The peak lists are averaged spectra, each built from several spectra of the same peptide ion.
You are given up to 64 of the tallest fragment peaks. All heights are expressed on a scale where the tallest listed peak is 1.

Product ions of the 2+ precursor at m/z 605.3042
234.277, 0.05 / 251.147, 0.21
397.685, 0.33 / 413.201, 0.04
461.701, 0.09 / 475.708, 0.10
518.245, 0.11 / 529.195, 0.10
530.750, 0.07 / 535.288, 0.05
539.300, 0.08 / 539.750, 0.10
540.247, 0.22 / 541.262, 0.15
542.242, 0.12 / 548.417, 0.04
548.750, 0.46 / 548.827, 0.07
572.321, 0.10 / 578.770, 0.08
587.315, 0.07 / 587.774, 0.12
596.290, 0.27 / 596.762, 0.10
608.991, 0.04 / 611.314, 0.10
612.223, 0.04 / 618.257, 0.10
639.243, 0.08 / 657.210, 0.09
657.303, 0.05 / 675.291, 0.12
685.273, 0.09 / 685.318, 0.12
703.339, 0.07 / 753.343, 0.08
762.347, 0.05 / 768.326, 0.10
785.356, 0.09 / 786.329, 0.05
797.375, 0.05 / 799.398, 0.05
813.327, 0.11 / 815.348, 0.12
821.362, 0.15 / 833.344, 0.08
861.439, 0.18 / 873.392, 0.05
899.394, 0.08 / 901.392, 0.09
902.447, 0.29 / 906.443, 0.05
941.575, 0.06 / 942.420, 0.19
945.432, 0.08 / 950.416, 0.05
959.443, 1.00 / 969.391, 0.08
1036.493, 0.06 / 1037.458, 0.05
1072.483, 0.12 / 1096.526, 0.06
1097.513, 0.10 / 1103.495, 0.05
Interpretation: IHGVQFDHEK (0.99)
Elemental formula: C54H80N16O16
Intensity explained: 47%
Order not shown by the fragments: V4-Q5, F6-D7, H8-K10
Annotation: 251.15: b2, 413.20: y3, 518.25: b5-NH3, 529.20: int(FDHE), 535.29: b5, 539.75: y9-H2O^2+, 540.25: y9-NH3^2+, 548.75: y9^2+, 596.29: parent-H2O^2+, 596.76: parent-NH3^2+, 657.30: y5-H2O, 675.29: y5, 785.36: y6-H2O, 786.33: y6-NH3, 797.38: b7, 902.45: y7, 942.42: y8-NH3, 959.44: y8, 1096.53: y9

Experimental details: Sample source (organism): Zea mays. Ion dissociation was performed by CID.